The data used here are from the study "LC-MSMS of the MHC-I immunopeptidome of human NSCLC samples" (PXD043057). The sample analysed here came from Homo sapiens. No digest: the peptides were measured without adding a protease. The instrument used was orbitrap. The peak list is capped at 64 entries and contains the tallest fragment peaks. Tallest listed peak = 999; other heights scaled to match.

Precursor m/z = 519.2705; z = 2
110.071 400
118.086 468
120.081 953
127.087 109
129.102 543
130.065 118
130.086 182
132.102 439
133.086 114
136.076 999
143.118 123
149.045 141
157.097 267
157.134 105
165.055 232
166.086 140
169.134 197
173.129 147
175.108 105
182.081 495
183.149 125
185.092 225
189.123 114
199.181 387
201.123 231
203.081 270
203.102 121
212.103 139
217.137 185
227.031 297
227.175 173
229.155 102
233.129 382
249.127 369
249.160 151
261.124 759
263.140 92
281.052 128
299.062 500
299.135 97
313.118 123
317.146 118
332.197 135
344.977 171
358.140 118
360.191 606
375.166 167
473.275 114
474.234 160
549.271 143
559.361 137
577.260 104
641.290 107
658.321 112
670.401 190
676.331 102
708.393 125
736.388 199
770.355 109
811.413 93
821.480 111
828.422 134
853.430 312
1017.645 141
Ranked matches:
#1 TTNPYVLMV	firm
Theoretical neutral mass: 1036.5263 Da; Intensity explained: 20%; Neutral mass: 1036.526 Da; Order not shown by the fragments: P4-Y5
Fragment matches:
m/z 118.086: y1
m/z 136.076: imm Y
m/z 175.108: a2
m/z 185.092: b2-H2O
m/z 203.102: b2
m/z 249.127: y2
m/z 299.135: b3-H2O
m/z 317.146: b3
m/z 549.271: a5
m/z 577.260: b5
m/z 658.321: b6-H2O
m/z 676.331: b6